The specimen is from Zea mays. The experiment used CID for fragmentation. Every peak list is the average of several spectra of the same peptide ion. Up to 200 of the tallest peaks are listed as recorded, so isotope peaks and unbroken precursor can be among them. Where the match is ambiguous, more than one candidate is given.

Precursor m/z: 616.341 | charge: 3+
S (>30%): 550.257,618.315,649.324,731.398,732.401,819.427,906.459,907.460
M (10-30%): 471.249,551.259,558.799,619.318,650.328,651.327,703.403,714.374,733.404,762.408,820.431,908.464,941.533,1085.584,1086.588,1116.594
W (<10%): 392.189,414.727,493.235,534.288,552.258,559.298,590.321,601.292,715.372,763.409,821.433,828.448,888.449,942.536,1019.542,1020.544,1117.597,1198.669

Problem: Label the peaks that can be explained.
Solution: 392.189 -> y3 | 414.727 -> b7^2+ | 471.249 -> b4 | 493.235 -> y4 | 534.288 -> b10-18^2+ | 550.257 -> y5 | 551.259 -> y5 isotope | 552.258 -> y5 2nd isotope | 558.799 -> y11^2+ | 559.298 -> y11^2+ isotope | 590.321 -> a5 | 601.292 -> b5-17 | 618.315 -> b5 | 619.318 -> b5 isotope | 649.324 -> y6 | 650.328 -> y6 isotope | 651.327 -> y6 2nd isotope | 703.403 -> a6 | 714.374 -> b6-17 | 715.372 -> b6-17 isotope | 731.398 -> b6 | 732.401 -> b6 isotope | 733.404 -> b6 2nd isotope | 762.408 -> y7 | 763.409 -> y7 isotope | 819.427 -> y8 | 820.431 -> y8 isotope | 821.433 -> y8 2nd isotope | 828.448 -> b7 | 888.449 -> y9-18 | 906.459 -> y9 | 907.460 -> y9 isotope | 908.464 -> y9 2nd isotope | 941.533 -> b8 | 942.536 -> b8 isotope | 1019.542 -> y10 | 1020.544 -> y10 isotope | 1085.584 -> b10 | 1086.588 -> b10 isotope | 1116.594 -> y11 | 1117.597 -> y11 isotope | 1198.669 -> b11

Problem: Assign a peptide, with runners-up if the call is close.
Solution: KDVQFLPISGLVGTNMK
Certainty: 99%

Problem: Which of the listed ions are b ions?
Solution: b4, b5, b6, b7, b8, b10 and b11.

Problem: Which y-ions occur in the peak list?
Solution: y3, y4, y5, y6, y7, y8, y9, y10 and y11.

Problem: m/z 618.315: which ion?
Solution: Peak m/z 618.315 -> b5: the first 5 residues (KDVQF), charge 1+.